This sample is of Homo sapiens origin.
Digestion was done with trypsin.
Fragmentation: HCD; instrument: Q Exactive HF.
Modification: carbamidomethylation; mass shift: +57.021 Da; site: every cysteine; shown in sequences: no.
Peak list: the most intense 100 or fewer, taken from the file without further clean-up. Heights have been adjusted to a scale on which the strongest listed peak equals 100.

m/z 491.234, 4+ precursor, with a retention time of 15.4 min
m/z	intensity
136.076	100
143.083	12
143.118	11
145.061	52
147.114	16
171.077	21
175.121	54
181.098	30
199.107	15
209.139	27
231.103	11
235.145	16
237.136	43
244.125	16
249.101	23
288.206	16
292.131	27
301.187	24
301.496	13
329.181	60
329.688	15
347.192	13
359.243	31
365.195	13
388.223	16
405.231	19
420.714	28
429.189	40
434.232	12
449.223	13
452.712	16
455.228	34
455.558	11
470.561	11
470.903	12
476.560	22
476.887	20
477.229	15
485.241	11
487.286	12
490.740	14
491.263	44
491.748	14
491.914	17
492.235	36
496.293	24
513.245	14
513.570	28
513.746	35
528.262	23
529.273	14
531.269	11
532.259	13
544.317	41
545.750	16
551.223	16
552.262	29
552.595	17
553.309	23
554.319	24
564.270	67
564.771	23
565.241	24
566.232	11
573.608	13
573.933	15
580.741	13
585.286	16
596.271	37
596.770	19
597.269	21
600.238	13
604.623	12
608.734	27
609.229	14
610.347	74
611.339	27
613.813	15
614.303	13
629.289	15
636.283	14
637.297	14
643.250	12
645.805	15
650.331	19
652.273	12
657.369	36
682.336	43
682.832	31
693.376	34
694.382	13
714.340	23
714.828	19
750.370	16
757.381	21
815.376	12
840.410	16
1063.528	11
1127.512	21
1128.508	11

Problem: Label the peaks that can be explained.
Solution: [(136.076, "imm. Y"), (145.061, "b2"), (175.121, "y1"), (244.125, "b3"), (288.206, "y2"), (359.243, "y3"), (365.195, "internal-QHV"), (420.714, "y8-CH4SO^2"), (429.189, "internal-YQH"), (452.712, "y8^2"), (476.560, "y13^3"), (496.293, "y4"), (513.746, "y10-CH4SO^2"), (528.262, "internal-VYQH"), (545.750, "y10^2"), (564.270, "y11-CH4SO^2"), (564.771, "y11-CH4SO^2 isotope"), (573.608, "y15^3"), (596.271, "y11^2"), (596.770, "y11^2 isotope"), (597.269, "y11^2 2nd isotope"), (610.347, "y6"), (637.297, "y12-NH3^2"), (645.805, "y12^2"), (682.336, "y13-CH4SO^2"), (682.832, "y13-CH4SO^2 isotope"), (714.340, "y13^2"), (757.381, "y7")]

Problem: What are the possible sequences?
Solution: SGVYQHVTGEM[+15.9949]M[+15.9949]GGHAIR
Confidence: 99%
Runners-up: none

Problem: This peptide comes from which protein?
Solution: Cathepsin B (CTSB, P07858), residues 264 to 281.

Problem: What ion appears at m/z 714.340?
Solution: Identity of m/z 714.340: y13^2 - the last 13 residues (HVTGEMMGGHAIR), charge 2+.

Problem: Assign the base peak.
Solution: The signal at m/z 136.076 is annotated imm. Y: the immonium ion of tyrosine.

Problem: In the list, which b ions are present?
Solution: b2 and b3.